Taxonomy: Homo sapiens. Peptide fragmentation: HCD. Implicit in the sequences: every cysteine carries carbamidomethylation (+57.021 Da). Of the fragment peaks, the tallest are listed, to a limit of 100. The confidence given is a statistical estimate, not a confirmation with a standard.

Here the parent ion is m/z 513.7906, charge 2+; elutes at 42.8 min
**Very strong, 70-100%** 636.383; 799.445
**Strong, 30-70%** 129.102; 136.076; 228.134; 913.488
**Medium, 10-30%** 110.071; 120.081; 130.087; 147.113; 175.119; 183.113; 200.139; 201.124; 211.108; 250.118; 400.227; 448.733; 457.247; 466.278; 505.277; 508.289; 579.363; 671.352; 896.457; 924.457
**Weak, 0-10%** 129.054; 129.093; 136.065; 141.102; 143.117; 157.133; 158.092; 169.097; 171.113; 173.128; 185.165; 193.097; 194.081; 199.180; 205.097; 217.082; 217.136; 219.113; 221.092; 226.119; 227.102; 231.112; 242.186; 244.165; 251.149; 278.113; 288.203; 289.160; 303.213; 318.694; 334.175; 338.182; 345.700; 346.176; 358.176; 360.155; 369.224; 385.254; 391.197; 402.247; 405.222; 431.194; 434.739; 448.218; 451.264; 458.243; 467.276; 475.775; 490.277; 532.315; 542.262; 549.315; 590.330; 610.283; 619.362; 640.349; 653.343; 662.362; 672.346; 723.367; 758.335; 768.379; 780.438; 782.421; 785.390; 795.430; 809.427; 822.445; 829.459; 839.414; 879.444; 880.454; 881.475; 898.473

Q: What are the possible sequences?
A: LNYGLYRK (0.99)

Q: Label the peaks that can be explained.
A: 129.10 y1-H2O, 130.09 y1-NH3, 136.08 Imm-Y, 143.12 int(GL-CO), 147.11 y1, 171.11 int(GL), 193.10 int(YG-CO), 200.14 a2, 211.11 b2-NH3, 221.09 int(YG), 228.13 b2, 250.12 int(NY-CO), 278.11 int(NY), 303.21 y2, 318.69 y5++, 334.18 int(YGL), 391.20 b3, 400.23 y6++, 431.19 b4-NH3, 448.22 b4, 448.73 y7-NH3++, 457.25 y7++, 466.28 y3, 490.28 int(GLYR), 505.28 parent-NH3++, 579.36 y4, 636.38 y5, 782.42 y6-NH3, 799.45 y6, 896.46 y7-NH3, 913.49 y7

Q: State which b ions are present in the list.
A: b2, b3 and b4.

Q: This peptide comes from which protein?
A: Histone deacetylase 1 (HDAC1, Q13547), residues 43 to 50 (not unique: other genes encoding it, 1).